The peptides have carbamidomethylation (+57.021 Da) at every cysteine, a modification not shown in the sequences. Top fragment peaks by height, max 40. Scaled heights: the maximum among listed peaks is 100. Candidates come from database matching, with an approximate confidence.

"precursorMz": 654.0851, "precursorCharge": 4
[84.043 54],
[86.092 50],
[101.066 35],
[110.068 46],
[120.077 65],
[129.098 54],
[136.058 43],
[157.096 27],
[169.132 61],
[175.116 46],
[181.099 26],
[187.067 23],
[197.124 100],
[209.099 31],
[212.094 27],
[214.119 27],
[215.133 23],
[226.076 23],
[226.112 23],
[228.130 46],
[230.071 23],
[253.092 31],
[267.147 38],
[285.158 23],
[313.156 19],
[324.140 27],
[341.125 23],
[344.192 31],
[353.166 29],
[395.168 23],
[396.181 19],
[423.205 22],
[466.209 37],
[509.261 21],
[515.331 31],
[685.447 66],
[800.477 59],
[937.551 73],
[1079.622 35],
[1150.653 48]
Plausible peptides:
1. GVTPVFFDSQNDGVAAAHDAVNLLR, 0.90
PTMs: none
Formula: C115H177N33O37
Precursor mass error: +5.0 ppm
Backbone bonds with an ion: 8 of 24
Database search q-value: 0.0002
What each peak is: 175.12 y(1), 515.33 y(4), 685.45 y(6), 800.48 y(7), 937.55 y(8), 1079.62 y(10), 1150.65 y(11), 157.10 b(2), 129.10 a(2), 214.12 AAA internal, 285.16 AVN internal, 324.14 AHD internal, 395.17 AAHD internal, 423.21 HDAV internal

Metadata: Proteolysis: trypsin.